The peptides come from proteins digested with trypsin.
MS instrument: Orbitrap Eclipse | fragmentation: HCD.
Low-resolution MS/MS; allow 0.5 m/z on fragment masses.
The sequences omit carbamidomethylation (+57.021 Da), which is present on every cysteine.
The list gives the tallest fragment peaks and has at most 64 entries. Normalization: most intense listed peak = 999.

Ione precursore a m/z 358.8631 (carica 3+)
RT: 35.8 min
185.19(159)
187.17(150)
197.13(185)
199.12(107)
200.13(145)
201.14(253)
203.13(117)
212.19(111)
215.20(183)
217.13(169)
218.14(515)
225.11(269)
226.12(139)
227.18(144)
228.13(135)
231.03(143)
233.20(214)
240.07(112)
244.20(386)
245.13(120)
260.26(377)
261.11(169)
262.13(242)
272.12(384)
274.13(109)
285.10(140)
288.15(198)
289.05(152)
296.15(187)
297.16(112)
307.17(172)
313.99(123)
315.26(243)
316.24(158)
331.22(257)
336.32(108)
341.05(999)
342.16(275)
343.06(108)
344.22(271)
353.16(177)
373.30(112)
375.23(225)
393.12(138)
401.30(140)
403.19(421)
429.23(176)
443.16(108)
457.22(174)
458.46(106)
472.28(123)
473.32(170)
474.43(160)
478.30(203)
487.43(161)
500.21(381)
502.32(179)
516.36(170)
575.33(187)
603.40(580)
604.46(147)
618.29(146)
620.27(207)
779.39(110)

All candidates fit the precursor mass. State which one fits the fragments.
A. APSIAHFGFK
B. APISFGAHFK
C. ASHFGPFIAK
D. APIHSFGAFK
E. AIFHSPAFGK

Best fit: C
Totals of matched b and y ions: 2 for A, 2 for B, 14 for C, 2 for D and 3 for E.

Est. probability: 0.99
Labelled peaks:
218.14: y2
331.22: y3
478.30: y4
575.33: y5
288.15: y5++
779.39: y7
502.32: y9++
296.15: b3
443.16: b4
500.21: b5
429.23: b8++
200.13: y2-H2O
201.14: y2-NH3